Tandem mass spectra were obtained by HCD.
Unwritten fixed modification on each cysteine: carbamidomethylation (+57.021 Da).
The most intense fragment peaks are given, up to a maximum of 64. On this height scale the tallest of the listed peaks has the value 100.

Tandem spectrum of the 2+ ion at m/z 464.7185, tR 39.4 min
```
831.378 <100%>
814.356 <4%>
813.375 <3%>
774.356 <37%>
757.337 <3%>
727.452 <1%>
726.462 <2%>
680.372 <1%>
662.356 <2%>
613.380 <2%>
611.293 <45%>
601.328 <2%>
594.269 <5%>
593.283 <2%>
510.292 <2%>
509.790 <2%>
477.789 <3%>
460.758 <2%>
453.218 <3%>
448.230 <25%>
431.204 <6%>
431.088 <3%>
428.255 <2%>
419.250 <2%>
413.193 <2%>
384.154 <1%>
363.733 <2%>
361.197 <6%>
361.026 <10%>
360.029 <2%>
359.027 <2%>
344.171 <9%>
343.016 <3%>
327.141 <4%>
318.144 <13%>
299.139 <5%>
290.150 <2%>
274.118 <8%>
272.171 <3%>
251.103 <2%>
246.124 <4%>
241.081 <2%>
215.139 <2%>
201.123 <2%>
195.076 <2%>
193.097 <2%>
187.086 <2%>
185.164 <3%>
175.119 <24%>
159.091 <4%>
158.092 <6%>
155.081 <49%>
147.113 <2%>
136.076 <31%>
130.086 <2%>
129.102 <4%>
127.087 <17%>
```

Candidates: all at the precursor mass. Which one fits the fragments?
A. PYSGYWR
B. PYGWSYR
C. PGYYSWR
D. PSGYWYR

Candidate C: PGYYSWR.

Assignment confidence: near certain, 99%
Identified fragments:
y1	175.119
y2	361.197
y3	448.230
y4	611.293
y5	774.356
y6	831.378
b2	155.081
b3	318.144
y1-NH3	158.092
y2-NH3	344.171
y3-NH3	431.204
y4-H2O	593.283
y4-NH3	594.269
y5-NH3	757.337
y6-NH3	814.356
a2	127.087
a3	290.150
internal SW-CO	246.124
internal YS	251.103
internal SW	274.118
internal GYY	384.154
Imm-Y	136.076
Imm-W	159.091